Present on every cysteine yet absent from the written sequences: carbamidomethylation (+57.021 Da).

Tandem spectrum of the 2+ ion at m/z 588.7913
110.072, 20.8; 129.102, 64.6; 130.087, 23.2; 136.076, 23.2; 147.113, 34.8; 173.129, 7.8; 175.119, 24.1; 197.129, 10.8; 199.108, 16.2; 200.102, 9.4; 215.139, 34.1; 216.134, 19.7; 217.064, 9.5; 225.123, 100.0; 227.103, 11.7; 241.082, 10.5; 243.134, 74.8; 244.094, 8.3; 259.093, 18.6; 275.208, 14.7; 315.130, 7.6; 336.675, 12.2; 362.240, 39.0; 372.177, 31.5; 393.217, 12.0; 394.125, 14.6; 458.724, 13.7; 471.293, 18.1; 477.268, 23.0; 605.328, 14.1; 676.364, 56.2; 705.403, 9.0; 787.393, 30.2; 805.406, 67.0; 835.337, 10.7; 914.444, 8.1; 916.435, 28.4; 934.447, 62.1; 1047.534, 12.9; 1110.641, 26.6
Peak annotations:
m/z 225.123: b2-H2O
m/z 243.134: b2
m/z 805.406: y7
m/z 129.102: y1-H2O
m/z 934.447: y8
m/z 676.364: y6
m/z 362.240: y3
m/z 147.113: y1
m/z 215.139: a2
m/z 372.177: b3
m/z 787.393: y7-H2O
m/z 916.435: y8-H2O
m/z 130.087: y1-NH3
m/z 477.268: y4
m/z 216.134: internal-SK
m/z 259.093: internal-EE
m/z 275.208: y2
m/z 605.328: y5
m/z 458.724: y8-H2O^2
m/z 1047.534: y9
m/z 241.082: internal-EE-H2O
m/z 200.102: internal-AQ
m/z 244.094: internal-QD
m/z 315.130: internal-AQD
Match: [Acetyl]-SLEEAQDSKK (prob. 99%)
Calculated mass: 1175.5670 Da
Intensity explained: 77%
Cleavages seen: 9 of 9
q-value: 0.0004
Observed mass: 1175.568 Da

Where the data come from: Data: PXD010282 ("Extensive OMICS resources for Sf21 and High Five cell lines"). The study's record names Spodoptera frugiperda and Trichoplusia ni. Recorded for this sample: strain: Sf21; material: cells; extract: tryptic peptides, high pH reversed-phase prefractionated; method: MaxQuant Andromeda peak list, HCD FTMS. The protease used was trypsin. The software merged each recognised isotope cluster into one peak at charge 1.